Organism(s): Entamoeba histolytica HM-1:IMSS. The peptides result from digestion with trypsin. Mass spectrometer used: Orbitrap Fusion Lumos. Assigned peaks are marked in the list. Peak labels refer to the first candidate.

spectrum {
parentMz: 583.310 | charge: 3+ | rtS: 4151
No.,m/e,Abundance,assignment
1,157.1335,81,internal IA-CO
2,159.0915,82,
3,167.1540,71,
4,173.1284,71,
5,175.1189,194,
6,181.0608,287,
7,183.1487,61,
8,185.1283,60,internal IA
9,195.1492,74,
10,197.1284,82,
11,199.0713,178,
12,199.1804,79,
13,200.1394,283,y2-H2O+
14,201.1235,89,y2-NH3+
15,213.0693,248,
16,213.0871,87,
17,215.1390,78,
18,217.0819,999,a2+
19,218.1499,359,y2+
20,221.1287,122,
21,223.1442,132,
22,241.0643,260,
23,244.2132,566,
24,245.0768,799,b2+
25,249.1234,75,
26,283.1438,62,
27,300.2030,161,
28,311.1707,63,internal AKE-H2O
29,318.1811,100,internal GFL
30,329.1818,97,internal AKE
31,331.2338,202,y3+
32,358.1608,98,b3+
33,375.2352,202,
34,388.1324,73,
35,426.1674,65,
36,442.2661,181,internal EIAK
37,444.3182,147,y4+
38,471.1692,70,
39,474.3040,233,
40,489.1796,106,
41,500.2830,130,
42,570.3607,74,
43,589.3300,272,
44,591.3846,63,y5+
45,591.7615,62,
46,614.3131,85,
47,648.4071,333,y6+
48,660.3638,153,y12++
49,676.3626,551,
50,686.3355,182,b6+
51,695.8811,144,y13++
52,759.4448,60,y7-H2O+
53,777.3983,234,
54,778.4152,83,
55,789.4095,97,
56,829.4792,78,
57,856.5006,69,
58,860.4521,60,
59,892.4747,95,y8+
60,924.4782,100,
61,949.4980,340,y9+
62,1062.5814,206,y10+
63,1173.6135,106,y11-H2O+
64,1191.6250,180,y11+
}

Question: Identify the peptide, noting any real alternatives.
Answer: DEIAKEIGDEGFLIAK
Estimated confidence: 99%
Not ruled out: n/a